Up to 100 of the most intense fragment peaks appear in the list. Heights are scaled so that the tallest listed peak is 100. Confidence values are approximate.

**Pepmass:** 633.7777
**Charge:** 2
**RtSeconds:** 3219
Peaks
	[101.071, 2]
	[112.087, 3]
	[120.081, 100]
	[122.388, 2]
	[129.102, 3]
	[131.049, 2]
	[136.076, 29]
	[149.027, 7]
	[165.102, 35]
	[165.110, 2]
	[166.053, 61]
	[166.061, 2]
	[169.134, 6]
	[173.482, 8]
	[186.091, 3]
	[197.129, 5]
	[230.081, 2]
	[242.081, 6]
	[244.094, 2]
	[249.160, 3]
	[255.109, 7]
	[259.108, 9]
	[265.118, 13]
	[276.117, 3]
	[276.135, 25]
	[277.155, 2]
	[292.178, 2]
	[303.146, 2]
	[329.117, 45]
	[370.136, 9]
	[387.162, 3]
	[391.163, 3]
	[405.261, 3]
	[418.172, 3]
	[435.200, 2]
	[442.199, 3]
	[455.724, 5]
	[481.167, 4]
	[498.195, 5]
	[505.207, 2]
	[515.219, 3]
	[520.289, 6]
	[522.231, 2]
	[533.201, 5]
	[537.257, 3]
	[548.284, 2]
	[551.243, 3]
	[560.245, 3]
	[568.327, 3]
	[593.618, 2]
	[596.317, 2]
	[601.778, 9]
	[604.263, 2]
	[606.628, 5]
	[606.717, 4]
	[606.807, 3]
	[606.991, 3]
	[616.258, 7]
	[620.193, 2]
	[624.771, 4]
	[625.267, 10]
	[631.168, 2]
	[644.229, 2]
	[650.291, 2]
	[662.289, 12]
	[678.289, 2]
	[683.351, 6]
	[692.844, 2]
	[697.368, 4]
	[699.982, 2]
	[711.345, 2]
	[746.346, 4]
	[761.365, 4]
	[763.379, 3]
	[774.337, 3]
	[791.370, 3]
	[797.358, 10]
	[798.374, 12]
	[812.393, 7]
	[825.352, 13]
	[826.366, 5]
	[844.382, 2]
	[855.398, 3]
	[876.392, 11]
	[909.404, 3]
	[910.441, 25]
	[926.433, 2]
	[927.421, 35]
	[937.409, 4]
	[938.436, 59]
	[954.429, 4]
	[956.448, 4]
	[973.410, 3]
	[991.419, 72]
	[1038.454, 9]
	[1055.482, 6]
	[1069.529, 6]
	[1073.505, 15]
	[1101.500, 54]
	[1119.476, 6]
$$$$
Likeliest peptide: FQDDRYLYM(ox) [high, 99%]
Mods: oxidation on M9
Calculated mass: 1265.5387 Da
Precursor mass error: +1.7 ppm
Observed mass: 1265.541 Da
Order not shown by the fragments: none
Peak identities: 120.081: imm F, 991.419: y7+, 166.053: y1+, 938.436: b7+, 1101.500: b8+, 329.117: y2+, 927.421: y7-CH4SO+, 136.076: imm Y, 910.441: a7+, 276.135: b2+, 1073.505: a8+, 265.118: y2-CH4SO+, 825.352: b6+, 662.289: b5+, 876.392: y6+, 797.358: a6+, 625.267: precursor-NH3++, 259.108: b2-NH3+, 601.778: precursor-CH4SO++, 812.393: y6-CH4SO+, 1119.476: y8+, 1055.482: y8-CH4SO+, 697.368: y5-CH4SO+, 761.365: y5+, 624.771: precursor-H2O++, 973.410: y7-H2O+, 387.162: internal DDR, 442.199: y3+, 560.245: y8++, 391.163: b3+, 249.160: internal YL-CO, 112.087: imm R-NH3, 515.219: internal QDDR, 596.317: internal RYLY, 548.284: internal DRYL, 277.155: internal YL, 101.071: imm Q, 244.094: internal QD, 435.200: internal DRY

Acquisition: Source species: Homo sapiens. Enzyme field: none; sample not digested. Instrument and fragmentation method: Orbitrap Fusion, HCD.